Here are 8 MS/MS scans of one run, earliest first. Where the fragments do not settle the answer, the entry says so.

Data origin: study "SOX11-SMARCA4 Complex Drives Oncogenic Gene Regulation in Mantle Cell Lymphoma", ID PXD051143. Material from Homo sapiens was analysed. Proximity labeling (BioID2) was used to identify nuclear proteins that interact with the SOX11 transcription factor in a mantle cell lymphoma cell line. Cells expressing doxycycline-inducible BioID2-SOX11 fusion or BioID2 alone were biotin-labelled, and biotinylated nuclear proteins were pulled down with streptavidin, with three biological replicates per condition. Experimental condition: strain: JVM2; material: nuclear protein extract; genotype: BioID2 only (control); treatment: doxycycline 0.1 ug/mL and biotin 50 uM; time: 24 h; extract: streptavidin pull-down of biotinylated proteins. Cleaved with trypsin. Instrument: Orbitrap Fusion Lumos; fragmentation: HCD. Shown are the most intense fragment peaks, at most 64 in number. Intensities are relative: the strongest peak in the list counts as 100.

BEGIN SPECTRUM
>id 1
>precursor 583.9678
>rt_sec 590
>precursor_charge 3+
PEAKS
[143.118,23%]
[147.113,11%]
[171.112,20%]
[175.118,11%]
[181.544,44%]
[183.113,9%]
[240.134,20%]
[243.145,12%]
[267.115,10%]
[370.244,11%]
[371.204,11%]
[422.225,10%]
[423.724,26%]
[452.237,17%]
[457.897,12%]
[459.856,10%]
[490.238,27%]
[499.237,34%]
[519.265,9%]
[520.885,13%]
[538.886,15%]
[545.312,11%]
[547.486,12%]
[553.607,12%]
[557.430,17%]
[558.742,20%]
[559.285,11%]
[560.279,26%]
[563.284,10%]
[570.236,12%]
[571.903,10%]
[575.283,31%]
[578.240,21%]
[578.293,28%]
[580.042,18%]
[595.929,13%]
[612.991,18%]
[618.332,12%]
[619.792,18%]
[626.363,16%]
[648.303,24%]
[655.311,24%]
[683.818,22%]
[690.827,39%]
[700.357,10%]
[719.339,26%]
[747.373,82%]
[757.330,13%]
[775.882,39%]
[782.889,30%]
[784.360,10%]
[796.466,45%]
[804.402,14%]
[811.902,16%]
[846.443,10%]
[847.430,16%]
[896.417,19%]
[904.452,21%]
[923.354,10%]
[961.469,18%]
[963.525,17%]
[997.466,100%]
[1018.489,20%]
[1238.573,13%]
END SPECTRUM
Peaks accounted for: y1 (175.118), b2-NH3 (240.134), b3 (370.244), y7^2 (423.724), y4 (490.238), parent-NH3^3 (578.293), y5 (618.332), y11^2 (619.792), b7 (626.363), y12^2 (655.311), y13^2 (690.827), y6 (747.373), y15^2 (782.889), y7 (846.443), b9 (904.452), y8 (961.469), y11 (1238.573)
Call: K(cam)ALAAGGYDVEKNNSR (fair); (cam)-KALAAGGYDVEKNNSR (speculative)
The site of the modification is ambiguous.

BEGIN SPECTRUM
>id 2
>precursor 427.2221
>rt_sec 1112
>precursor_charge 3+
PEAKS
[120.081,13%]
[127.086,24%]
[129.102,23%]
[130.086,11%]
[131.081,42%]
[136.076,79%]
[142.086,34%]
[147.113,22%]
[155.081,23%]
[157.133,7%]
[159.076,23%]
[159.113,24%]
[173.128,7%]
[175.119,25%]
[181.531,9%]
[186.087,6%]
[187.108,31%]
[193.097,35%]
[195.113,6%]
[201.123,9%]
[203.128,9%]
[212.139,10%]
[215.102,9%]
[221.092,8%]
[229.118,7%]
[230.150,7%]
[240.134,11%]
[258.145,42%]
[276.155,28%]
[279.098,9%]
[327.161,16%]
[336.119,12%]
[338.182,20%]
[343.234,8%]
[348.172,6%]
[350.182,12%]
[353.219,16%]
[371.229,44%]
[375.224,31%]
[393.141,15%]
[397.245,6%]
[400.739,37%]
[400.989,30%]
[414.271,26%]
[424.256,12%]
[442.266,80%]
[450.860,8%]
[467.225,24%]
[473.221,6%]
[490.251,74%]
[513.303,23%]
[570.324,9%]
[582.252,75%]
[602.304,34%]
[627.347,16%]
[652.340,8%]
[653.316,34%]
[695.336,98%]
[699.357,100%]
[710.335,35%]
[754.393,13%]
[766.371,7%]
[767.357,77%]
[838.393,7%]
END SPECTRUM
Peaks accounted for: y1-H2O (129.102), y1-NH3 (130.086), Y immonium (136.076), y1 (147.113), a1 (159.113), int. AGG (186.087), int. DV-CO (187.108), int. GY-CO (193.097), int. VE-CO (201.123), int. DV (215.102), int. GY (221.092), int. VE (229.118), a2 (230.150), b2-H2O (240.134), b2 (258.145), y2 (276.155), int. YD (279.098), y5^2 (327.161), int. GYD (336.119), a3 (343.234), b3-H2O (353.219), b3 (371.229), y3 (375.224), int. GGYD (393.141), a4 (414.271), b4-H2O (424.256), b4 (442.266), y4-NH3 (473.221), y4 (490.251), b5 (513.303), b6 (570.324), b7 (627.347), y5 (653.316), y6 (710.335), y7 (767.357), y8 (838.393)
Call: K(cm)ALAAGGYDVEK (fair)

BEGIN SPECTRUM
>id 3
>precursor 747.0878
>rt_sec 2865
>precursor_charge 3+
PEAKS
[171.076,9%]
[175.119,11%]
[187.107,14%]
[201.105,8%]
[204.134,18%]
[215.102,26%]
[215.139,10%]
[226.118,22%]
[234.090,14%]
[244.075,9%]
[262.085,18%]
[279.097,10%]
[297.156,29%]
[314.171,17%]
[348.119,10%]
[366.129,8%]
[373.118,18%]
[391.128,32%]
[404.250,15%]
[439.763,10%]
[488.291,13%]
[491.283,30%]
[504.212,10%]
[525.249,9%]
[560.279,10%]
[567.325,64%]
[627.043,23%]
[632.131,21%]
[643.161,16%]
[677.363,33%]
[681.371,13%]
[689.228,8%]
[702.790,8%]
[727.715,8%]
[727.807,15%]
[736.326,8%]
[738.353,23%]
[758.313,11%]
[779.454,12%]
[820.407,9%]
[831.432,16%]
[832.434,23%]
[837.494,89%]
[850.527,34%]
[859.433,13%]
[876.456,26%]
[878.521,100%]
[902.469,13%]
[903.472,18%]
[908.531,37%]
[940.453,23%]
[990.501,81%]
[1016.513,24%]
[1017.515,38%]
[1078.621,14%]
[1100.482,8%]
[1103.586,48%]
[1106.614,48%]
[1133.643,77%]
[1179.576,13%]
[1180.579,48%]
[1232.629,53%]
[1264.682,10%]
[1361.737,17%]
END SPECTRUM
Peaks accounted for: y1 (175.119), int. PAG (226.118), int. PQA (297.156), b10^2 (439.763), b11^2 (488.291), int. PMPQA (525.249), y12^2 (567.325), y14^2 (681.371), b9 (779.454), y9 (837.494), a10 (850.527), b10 (878.521), y10 (908.531), a12 (1078.621), b12 (1106.614), y12 (1133.643), y13 (1264.682), y14 (1361.737)
Call: AAGR(me2)GIPAGVPMPQAPAGLAGPVR (speculative)

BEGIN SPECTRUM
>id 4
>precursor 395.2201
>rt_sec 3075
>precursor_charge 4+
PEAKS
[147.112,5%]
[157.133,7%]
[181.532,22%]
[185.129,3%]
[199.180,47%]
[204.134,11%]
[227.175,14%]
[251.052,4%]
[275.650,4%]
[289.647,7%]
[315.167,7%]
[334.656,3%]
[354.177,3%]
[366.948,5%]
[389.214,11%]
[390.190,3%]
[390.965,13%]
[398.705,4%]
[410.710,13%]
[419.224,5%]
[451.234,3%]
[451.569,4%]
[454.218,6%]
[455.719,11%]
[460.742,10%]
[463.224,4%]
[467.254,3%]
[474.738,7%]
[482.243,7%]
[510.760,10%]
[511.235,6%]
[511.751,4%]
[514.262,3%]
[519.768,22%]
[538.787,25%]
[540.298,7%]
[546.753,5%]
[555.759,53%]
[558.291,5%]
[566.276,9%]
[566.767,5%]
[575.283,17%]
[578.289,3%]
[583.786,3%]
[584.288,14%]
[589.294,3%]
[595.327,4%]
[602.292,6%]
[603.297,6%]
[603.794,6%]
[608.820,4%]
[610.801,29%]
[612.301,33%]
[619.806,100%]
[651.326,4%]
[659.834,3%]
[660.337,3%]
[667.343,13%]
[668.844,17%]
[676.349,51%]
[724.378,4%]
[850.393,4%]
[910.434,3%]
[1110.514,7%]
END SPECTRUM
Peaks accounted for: y1 (147.112), int. LA-CO (157.133), int. LA (185.129), a2 (199.180), y2 (204.134), b2 (227.175), y3-NH3 (315.167), y13^4 (366.948), y4 (389.214), parent-NH3^4 (390.965), y12^3 (451.234), y12^3 iso1 (451.569), y8-H2O^2 (454.218), y8^2 (463.224), y9-H2O^2 (510.760), y9^2 (519.768), y10-H2O^2 (575.283), y10^2 (584.288), b10^2 (595.327), y11-H2O^2 (610.801), y11^2 (619.806), y12-H2O^2 (667.343), y12^2 (676.349), y13-NH3^2 (724.378)
Call: ILLAELEQLKGQGK, carrying a calcium ion in place of two protons (+37.947 Da) at an undetermined site (good)

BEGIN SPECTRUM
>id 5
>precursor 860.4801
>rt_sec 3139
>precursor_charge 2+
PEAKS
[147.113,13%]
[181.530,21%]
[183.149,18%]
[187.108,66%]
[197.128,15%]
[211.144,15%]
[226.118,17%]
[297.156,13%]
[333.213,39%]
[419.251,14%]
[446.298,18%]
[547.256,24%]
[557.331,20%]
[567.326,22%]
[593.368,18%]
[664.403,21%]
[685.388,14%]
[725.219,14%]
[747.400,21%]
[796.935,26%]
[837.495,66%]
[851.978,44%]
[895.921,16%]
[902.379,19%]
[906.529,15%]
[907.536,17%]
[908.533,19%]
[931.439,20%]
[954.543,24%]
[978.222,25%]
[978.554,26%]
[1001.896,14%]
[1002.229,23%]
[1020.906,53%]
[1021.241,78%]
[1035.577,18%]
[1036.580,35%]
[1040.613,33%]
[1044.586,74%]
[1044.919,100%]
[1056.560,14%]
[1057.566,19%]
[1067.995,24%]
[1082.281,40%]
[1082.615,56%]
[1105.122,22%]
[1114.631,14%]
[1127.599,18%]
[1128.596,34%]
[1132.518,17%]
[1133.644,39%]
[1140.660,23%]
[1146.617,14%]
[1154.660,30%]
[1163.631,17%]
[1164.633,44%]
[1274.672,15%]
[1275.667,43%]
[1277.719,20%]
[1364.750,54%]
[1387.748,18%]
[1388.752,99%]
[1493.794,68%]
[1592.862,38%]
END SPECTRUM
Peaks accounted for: y1 (147.113), b2-NH3 (211.144), y2 (333.213), y3 (446.298), b5 (557.331), y4 (593.368), y5 (664.403), b6 (685.388), parent-NH3^2 (851.978), y7 (906.529), y7 iso1 (907.536), y8 (1035.577), b9 (1056.560), b9 iso1 (1057.566), b10 (1127.599), y9-NH3 (1146.617), y9 (1163.631), b11 (1274.672), b12 (1387.748)
Call: KVESLQEEIAFLK(cm)K (fair)

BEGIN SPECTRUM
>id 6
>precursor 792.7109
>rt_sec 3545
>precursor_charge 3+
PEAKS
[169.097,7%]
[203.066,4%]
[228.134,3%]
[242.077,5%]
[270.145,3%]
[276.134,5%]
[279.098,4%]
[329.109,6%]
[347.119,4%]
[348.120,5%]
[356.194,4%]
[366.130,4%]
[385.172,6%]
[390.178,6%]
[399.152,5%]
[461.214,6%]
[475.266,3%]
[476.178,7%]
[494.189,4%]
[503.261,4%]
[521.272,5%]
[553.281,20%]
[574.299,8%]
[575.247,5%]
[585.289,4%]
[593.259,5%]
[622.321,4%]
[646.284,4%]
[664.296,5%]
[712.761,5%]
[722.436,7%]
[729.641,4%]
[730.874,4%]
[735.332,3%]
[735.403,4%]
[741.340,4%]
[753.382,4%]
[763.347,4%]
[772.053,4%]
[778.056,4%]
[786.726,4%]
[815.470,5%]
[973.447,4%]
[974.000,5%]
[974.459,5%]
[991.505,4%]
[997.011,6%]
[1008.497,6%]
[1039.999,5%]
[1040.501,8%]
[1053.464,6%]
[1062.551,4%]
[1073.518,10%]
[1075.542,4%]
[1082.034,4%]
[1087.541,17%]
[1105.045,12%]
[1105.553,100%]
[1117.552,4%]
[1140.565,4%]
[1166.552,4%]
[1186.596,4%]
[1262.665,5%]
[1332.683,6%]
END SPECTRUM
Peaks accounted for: b2 (203.066), b3-H2O (242.077), y5^2 (270.145), b4-H2O (329.109), b4 (347.119), b5-H2O (476.178), b5 (494.189), y5-H2O (521.272), b6-H2O (575.247), b6 (593.259), b7-H2O (646.284), b7 (664.296), b10 (1053.464), y20^2 (1087.541), b11 (1166.552)
Call: DSGSFVAFQNIPGSELM(cam)SSFAK (speculative); DSGSFVAFQNIPGSE(cam)LMSSFAK (speculative)
The site of the modification is ambiguous.

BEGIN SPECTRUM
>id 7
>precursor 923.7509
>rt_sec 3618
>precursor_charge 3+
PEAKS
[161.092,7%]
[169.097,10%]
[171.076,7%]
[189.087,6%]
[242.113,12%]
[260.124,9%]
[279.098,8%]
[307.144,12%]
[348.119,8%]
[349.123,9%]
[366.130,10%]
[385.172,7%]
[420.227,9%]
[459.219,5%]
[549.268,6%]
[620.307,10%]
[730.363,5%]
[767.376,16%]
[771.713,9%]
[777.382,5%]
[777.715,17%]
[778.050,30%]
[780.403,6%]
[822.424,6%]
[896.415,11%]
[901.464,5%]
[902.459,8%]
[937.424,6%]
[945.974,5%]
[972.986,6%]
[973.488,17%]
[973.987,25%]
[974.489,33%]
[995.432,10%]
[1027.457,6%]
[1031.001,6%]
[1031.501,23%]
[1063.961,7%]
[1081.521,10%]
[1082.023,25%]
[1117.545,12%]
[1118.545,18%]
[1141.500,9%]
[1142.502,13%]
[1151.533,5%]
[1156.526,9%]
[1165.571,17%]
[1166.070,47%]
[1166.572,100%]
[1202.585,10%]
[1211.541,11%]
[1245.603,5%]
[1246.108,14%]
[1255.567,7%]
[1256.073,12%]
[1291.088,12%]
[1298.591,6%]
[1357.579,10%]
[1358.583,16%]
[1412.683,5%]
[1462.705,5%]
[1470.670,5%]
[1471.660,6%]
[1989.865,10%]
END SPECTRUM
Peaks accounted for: a2 (161.092), b2-H2O (171.076), b2 (189.087), b3-H2O (242.113), b3 (260.124), y2 (307.144), y3 (420.227), b5 (459.219), y4 (549.268), y5 (620.307), y6 (767.376), b8 (780.403), y7 (896.415), b18^2 (937.424), y17^2 (995.432), y8 (1027.457), y18^2 (1063.961), y9 (1142.502), b12 (1151.533), y21-NH3^2 (1211.541), y22^2 (1255.567), y22^2 iso1 (1256.073), y23^2 (1291.088), b13 (1298.591), y11 (1358.583), y12 (1471.660), y17 (1989.865)
Call: TSAAQAIHPGC(cam)GFLSEN(deam)MEFAELC(cam)K (good)

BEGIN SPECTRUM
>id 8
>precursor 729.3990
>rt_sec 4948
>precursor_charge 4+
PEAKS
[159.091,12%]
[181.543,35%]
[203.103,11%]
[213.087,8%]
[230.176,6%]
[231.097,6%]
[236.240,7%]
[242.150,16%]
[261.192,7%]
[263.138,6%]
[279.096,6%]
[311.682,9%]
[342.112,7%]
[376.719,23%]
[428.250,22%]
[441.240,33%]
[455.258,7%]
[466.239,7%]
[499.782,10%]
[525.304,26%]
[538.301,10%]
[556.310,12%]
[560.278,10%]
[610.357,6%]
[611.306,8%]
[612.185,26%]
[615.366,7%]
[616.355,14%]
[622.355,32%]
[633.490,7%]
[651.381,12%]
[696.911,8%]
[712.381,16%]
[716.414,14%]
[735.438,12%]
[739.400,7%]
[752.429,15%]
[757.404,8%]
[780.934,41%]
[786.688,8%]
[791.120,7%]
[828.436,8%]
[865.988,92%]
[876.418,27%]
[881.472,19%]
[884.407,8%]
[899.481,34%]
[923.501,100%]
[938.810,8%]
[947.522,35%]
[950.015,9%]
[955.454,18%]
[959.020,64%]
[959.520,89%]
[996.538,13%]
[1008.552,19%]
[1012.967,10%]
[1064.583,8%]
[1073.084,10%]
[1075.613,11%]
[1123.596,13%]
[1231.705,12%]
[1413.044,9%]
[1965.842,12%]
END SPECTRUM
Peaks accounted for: int. TE-CO (203.103), int. PD (213.087), int. TE (231.097), b2 (242.150), y6^2 (311.682), y4 (428.250), b5 (455.258), y5 (525.304), b6 (556.310), y12^2 (616.355), y6 (622.355), b7-H2O (651.381), y14^2 (716.414), y7 (735.438), b8-H2O (752.429), y15^2 (780.934), y17^2 (865.988), b9-H2O (881.472), b9 (899.481), y18^2 (923.501), y9 (947.522), y19-H2O^2 (950.015), y19^2 (959.020), y19^2 iso1 (959.520), y20^2 (1008.552), y21^2 (1073.084), y10 (1075.613), y22^2 (1123.596), y12 (1231.705)
Call: LQAAATLTEVAN(deam)GIESLGVKPDLPPPPSK (firm)